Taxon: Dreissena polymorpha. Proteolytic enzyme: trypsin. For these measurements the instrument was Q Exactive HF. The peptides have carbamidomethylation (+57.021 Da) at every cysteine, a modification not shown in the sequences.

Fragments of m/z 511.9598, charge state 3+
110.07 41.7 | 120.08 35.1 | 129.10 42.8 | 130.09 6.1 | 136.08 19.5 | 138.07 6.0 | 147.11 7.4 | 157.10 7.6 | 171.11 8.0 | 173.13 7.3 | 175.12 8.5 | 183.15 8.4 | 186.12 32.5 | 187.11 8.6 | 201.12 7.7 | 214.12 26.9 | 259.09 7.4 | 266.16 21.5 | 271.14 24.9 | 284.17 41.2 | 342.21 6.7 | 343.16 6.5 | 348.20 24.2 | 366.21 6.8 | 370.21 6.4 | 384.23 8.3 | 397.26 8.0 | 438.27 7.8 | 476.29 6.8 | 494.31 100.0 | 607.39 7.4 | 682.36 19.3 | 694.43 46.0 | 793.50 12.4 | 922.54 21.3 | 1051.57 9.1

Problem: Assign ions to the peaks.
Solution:
mz,ion
147.11,y1
284.17,y2
397.26,y3
494.31,y4
607.39,y5
694.43,y6
793.50,y7
922.54,y8
1051.57,y9
171.11,b2
384.23,b4
129.10,y1-H2O
130.09,y1-NH3
266.16,y2-H2O
366.21,b4-H2O
157.10,internal-GV
173.13,internal-SL-CO
186.12,internal-VN-CO
187.11,internal-VS
201.12,internal-SL
214.12,internal-VN
259.09,internal-EE
271.14,internal-GVN
343.16,internal-NVE
348.20,internal-PLH
370.21,internal-GVNV
110.07,imm H

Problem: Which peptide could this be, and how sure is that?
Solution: LGVNVEEVSLPLHK
Conf.: 99%

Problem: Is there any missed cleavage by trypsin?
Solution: It has none.

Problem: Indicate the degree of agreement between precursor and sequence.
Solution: Calculated m/z 511.9594 implies an error of +0.9 ppm.